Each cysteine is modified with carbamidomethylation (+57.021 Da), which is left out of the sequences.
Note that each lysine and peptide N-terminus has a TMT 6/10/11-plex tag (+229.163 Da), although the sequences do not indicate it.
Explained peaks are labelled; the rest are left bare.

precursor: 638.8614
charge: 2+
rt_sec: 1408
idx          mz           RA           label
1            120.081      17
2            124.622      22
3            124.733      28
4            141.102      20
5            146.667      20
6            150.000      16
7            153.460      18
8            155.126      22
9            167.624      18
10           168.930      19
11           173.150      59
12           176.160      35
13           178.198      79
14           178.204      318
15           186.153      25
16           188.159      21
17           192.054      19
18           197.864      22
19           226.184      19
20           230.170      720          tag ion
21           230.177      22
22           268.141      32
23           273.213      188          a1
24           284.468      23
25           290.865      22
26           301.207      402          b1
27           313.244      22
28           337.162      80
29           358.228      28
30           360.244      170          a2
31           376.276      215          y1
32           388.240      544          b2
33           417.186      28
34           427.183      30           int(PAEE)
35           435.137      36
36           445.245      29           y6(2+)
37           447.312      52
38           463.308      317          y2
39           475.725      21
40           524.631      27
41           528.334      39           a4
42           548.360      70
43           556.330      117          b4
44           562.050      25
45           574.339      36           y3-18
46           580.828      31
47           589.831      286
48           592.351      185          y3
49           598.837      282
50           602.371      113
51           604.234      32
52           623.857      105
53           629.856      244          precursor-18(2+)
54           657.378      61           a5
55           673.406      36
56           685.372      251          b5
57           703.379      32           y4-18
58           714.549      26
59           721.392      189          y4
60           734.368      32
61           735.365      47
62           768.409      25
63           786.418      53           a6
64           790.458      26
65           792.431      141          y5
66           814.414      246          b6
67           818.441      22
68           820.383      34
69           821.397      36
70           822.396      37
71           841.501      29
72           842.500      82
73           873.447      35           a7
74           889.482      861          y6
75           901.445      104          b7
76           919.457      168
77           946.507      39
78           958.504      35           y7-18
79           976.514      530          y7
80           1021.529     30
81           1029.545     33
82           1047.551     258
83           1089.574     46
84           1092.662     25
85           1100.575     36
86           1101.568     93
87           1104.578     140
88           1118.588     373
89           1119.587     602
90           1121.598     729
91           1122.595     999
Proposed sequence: ASPAEESK (99%)
Mass error: +0.5 ppm
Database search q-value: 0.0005
Organism: Mus musculus
Precursor neutral mass: 1275.708 Da
Order not shown by the fragments: none

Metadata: Species: Mus musculus. Experimental condition: run type: fraction series; material: liver; genotype: Hlcs floxed; time: 24 h fasted; tmt mix: eGFP-injected control and iCre-injected Hlcs liver knockout; fraction: 22. Proteins were cut into peptides with trypsin. Run on Orbitrap Fusion Lumos, fragmented with HCD.